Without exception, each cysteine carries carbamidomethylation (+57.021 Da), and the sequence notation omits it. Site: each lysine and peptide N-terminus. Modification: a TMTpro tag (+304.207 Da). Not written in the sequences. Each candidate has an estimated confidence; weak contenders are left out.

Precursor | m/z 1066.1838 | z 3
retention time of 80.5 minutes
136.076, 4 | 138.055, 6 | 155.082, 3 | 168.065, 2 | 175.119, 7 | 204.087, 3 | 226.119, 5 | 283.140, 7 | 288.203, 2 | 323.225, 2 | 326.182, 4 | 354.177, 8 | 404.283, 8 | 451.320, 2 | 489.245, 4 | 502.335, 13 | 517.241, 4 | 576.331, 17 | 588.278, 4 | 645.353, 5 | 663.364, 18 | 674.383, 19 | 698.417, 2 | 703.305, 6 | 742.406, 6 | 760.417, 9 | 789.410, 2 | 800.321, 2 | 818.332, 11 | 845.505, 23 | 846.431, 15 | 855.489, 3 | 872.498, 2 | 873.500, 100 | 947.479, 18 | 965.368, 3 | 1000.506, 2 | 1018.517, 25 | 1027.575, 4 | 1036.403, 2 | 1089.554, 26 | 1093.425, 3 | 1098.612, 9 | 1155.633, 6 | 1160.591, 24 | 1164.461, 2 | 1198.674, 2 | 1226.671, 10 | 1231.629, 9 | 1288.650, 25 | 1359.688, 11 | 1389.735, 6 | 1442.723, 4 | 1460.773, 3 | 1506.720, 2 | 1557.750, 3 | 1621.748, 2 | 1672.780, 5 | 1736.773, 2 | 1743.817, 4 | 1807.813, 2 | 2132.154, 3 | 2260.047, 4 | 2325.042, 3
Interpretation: VGDSPIPGAGAYADDM[Oxidation]AGAAAATGDGDTLLR
Confidence: 99%
PTMs: oxidation on M16; Chemical formula: C128[13C]7H215N35[15N]2O50S; Mass error: -0.6 ppm; Observed mass: 3195.530 Da
Matched peaks:
136.076, 4 immonium Y | 138.055, 6 ? | 155.082, 3 PG internal | 168.065, 2 ? | 175.119, 7 y(1) | 204.087, 3 ? | 226.119, 5 PGA internal | 283.140, 7 PGAG internal | 288.203, 2 y(2) | 323.225, 2 ? | 326.182, 4 ? | 354.177, 8 PGAGA internal | 404.283, 8 b(1) | 451.320, 2 ? | 489.245, 4 ? | 502.335, 13 y(4) | 517.241, 4 PGAGAY internal | 576.331, 17 b(3) | 588.278, 4 ? | 645.353, 5 b(4)-18 | 663.364, 18 b(4) | 674.383, 19 y(6) | 698.417, 2 ? | 703.305, 6 ? | 742.406, 6 b(5)-18 | 760.417, 9 b(5) | 789.410, 2 y(7) | 800.321, 2 ? | 818.332, 11 ? | 845.505, 23 a(6) | 846.431, 15 y(8) | 855.489, 3 b(6)-18 | 872.498, 2 ? | 873.500, 100 b(6) | 947.479, 18 y(9) | 965.368, 3 ? | 1000.506, 2 y(10)-18 | 1018.517, 25 y(10) | 1027.575, 4 b(8) | 1036.403, 2 ? | 1089.554, 26 y(11) | 1093.425, 3 ? | 1098.612, 9 b(9) | 1155.633, 6 b(10) | 1160.591, 24 y(12) | 1164.461, 2 ? | 1198.674, 2 a(11) | 1226.671, 10 b(11) | 1231.629, 9 y(13) | 1288.650, 25 y(14) | 1359.688, 11 y(15) | 1389.735, 6 b(12) | 1442.723, 4 y(16)-64 | 1460.773, 3 b(13) | 1506.720, 2 y(16) | 1557.750, 3 y(17)-64 | 1621.748, 2 y(17) | 1672.780, 5 y(18)-64 | 1736.773, 2 y(18) | 1743.817, 4 y(19)-64 | 1807.813, 2 y(19) | 2132.154, 3 ? | 2260.047, 4 y(25)-64 | 2325.042, 3 ?

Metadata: The sample material stems from Rattus norvegicus. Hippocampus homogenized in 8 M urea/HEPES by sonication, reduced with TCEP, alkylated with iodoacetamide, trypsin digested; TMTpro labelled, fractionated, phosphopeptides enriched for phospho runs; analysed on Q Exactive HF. Sample details: material: hippocampus; time: young adult (8 weeks old at start); tmt mix: ethanol gavage and water gavage rats; fraction: 13. Digest: trypsin. The mass spectrometer was Q Exactive HF.